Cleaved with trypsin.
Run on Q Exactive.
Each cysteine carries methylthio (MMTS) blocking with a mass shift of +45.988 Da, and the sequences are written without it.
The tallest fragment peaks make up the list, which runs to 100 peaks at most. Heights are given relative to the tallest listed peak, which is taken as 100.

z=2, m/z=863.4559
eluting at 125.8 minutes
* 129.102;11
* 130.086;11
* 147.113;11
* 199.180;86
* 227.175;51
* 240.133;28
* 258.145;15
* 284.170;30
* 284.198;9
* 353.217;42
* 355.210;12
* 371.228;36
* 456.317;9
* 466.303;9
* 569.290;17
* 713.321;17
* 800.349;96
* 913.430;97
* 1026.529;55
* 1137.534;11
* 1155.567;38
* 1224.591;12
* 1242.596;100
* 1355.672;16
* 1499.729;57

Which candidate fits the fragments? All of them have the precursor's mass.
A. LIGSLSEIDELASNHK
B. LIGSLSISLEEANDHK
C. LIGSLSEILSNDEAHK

(C)
b and y ion matches: 11 for A, 10 for B and 14 for C.

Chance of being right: 99%
Interpreted peaks: 129.102 y1-H2O | 130.086 y1-NH3 | 147.113 y1 | 199.180 a2 | 227.175 b2 | 240.133 internal-IGS-H2O | 258.145 internal-IGS | 284.170 y2 | 284.198 b3 | 353.217 b4-H2O | 355.210 y3 | 371.228 b4 | 466.303 b5-H2O | 569.290 y10-H2O(2+) | 713.321 y6 | 800.349 y7 | 913.430 y8 | 1026.529 y9 | 1137.534 y10-H2O | 1155.567 y10 | 1224.591 y11-H2O | 1242.596 y11 | 1355.672 y12 | 1499.729 y14